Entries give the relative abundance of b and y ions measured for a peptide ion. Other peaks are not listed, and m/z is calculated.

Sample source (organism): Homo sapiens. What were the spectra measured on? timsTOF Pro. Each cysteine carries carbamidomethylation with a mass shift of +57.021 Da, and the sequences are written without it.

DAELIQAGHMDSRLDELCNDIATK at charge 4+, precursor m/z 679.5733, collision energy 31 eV
- 316.114 999 (b3+)
- 319.198 58 (y3+)
- 411.195 606 (y7++)
- 429.198 683 (b4+)
- 432.282 702 (y4+)
- 542.282 297 (b5+)
- 547.309 367 (y5+)
- 661.352 309 (y6+)
- 767.880 451 (y13++)
- 769.375 638 (b14++)
- 798.399 367 (b8+)
- 821.382 451 (y7+)
- 891.410 580 (b16++)
- 934.466 612 (y8+)
- 959.443 374 (y16++)
- 987.954 528 (y17++)
- 1023.473 258 (y18++)
- 1063.509 251 (y9+)
- 1066.499 425 (b10+)
- 1087.502 690 (y19++)

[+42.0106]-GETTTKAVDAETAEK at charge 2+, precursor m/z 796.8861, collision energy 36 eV
- 276.155 311 (y2+)
- 347.193 215 (y3+)
- 448.240 415 (y4+)
- 577.283 218 (y5+)
- 648.320 476 (y6+)
- 660.320 422 (b6+)
- 731.357 115 (b7+)
- 763.347 730 (y7+)
- 830.425 143 (b8+)
- 862.415 999 (y8+)
- 933.452 863 (y9+)
- 945.452 154 (b9+)
- 1016.490 168 (b10+)

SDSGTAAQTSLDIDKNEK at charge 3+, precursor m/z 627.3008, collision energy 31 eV
- 290.098 565 (b3+)
- 390.198 395 (y3+)
- 448.167 248 (b5+)
- 518.293 480 (y4+)
- 531.277 604 (y9++)
- 633.320 271 (y5+)
- 645.830 333 (y11++)
- 716.868 550 (y13++)
- 718.300 519 (b8+)
- 746.404 573 (y6+)
- 767.391 728 (y14++)
- 795.902 581 (y15++)
- 839.418 550 (y16++)
- 861.431 604 (y7+)
- 867.395 372 (b17++)
- 974.515 519 (y8+)
- 1061.547 705 (y9+)
- 1162.595 999 (y10+)

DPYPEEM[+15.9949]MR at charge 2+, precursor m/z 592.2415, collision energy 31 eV
- 213.087 537 (b2+)
- 376.150 999 (b3+)
- 473.203 557 (b4+)
- 582.237 394 (y4+)
- 711.280 469 (y5+)
- 808.333 795 (y6+)
- 971.396 517 (y7+)

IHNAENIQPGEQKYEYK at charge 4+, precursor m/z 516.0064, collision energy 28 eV
- 251.150 464 (b2+)
- 310.176 40 (y2+)
- 365.193 120 (b3+)
- 436.230 397 (b4+)
- 439.219 406 (y3+)
- 494.243 459 (y7++)
- 522.753 406 (y8++)
- 565.273 375 (b5+)
- 571.280 856 (y9++)
- 602.282 375 (y4+)
- 602.291 410 (b11++)
- 679.316 999 (b6+)
- 730.368 236 (b13++)
- 730.377 165 (y5+)
- 792.400 539 (b7+)
- 920.458 49 (b8+)
- 987.478 192 (y7+)
- 1044.500 294 (y8+)
- 1269.611 116 (y10+)